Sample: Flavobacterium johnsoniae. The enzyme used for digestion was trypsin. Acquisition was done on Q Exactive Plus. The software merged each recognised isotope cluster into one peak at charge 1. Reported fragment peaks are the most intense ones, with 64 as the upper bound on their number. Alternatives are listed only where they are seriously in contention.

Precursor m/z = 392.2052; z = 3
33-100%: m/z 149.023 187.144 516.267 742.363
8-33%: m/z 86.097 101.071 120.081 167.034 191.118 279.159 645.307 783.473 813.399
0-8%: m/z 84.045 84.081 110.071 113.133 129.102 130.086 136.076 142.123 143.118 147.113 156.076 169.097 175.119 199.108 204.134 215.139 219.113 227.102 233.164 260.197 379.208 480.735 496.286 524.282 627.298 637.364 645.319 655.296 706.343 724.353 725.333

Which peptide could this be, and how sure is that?
TIFAPEHGFR
Estimated confidence: almost certain, 99%

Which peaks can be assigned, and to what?
- 84.05: imm(E-H2O)
- 86.10: imm(L/I)
- 110.07: imm(H)
- 120.08: imm(F)
- 169.10: int. AP
- 175.12: y(1)
- 187.14: a(2)
- 191.12: int. FA-CO
- 199.11: int. PE-CO
- 215.14: b(2)
- 219.11: int. FA
- 227.10: int. PE
- 379.21: y(3)
- 480.74: y(8) 2+
- 516.27: y(4)
- 627.30: y(5)-H2O
- 645.31: y(5)
- 724.35: y(6)-H2O
- 725.33: y(6)-NH3
- 742.36: y(6)
- 813.40: y(7)

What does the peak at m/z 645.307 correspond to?
Assignment for m/z 645.307: y(5), i.e. the last 5 residues (EHGFR), charge 1+.